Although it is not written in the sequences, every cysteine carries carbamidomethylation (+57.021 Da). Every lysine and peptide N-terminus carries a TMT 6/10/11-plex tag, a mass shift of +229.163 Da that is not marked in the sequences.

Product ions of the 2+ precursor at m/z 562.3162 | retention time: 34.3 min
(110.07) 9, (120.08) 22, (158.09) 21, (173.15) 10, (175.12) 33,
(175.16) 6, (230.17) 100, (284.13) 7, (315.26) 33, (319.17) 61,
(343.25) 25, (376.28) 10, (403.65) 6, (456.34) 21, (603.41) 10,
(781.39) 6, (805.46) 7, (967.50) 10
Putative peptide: IIFSDGSR - very strong, 99%
Modifications: only the fixed ones; Molecular formula: C47[13C]4H83N12[15N]O15; Theoretical neutral mass: 1122.6236 Da; Error: -5.1 ppm; Share of listed intensity explained: 85%; Bond coverage: 5 of 7; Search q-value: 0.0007; From protein: Phosphoglucomutase-1 (pgm1, Q7SXW7); Residues: 491-498; Species: Danio rerio; Observed mass: 1122.618 Da
Ions assigned:
(110.07) 9 "none", (120.08) 22 "Imm-F", (158.09) 21 "y1-17", (173.15) 10 "none", (175.12) 33 "y1",
(175.16) 6 "none", (230.17) 100 "whole tag", (284.13) 7 "none", (315.26) 33 "a1", (319.17) 61 "y3",
(343.25) 25 "b1", (376.28) 10 "none", (403.65) 6 "none", (456.34) 21 "b2", (603.41) 10 "b3",
(781.39) 6 "y7", (805.46) 7 "b5", (967.50) 10 "none"

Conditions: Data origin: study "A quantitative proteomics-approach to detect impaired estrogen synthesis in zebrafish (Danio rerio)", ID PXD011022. Sampled organism(s): Danio rerio. Recorded for this sample: material: liver; time: 21 days exposure. The digest was prepared with trypsin. Acquired on Q Exactive.